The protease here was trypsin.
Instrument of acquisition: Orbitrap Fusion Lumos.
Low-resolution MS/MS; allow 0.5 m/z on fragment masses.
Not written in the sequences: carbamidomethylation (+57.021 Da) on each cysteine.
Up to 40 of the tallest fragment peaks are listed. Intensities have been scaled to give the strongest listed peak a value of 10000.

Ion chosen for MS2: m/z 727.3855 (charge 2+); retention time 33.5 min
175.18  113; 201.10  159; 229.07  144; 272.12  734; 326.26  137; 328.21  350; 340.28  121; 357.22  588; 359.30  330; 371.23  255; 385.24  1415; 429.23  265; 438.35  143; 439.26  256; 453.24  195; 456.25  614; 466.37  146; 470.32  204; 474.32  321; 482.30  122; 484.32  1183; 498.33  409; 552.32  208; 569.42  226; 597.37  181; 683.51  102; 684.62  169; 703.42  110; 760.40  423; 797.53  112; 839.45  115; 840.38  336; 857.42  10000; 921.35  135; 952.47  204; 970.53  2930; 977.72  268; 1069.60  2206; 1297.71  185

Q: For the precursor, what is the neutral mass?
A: Neutral mass = 2 × (m/z − 1.00728) = 1452.756 Da.

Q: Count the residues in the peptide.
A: The peptide has 14 residues.

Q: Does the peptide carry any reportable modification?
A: Modifications to report: none.

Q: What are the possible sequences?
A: GVDIVIPGNDDAIR
Posterior probability: 99%
Close rivals: none close

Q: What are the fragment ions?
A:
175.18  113 y1; 201.10  159 ?; 229.07  144 ?; 272.12  734 b3; 326.26  137 ?; 328.21  350 ?; 340.28  121 ?; 357.22  588 a4; 359.30  330 y3; 371.23  255 ?; 385.24  1415 b4; 429.23  265 y8^2; 438.35  143 ?; 439.26  256 ?; 453.24  195 ?; 456.25  614 ?; 466.37  146 ?; 470.32  204 ?; 474.32  321 y4; 482.30  122 ?; 484.32  1183 b5; 498.33  409 ?; 552.32  208 ?; 569.42  226 a6; 597.37  181 b6; 683.51  102 ?; 684.62  169 ?; 703.42  110 y6; 760.40  423 y7; 797.53  112 ?; 839.45  115 y8-H2O; 840.38  336 y8-NH3; 857.42  10000 y8; 921.35  135 ?; 952.47  204 y9-H2O; 970.53  2930 y9; 977.72  268 ?; 1069.60  2206 y10; 1297.71  185 ?

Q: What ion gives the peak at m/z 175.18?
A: Ion: y1. m/z: 175.18. Corresponds to the last residue (R), charge 1+.

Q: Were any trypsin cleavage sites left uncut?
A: It has none.

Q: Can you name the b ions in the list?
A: b3, b4, b5 and b6.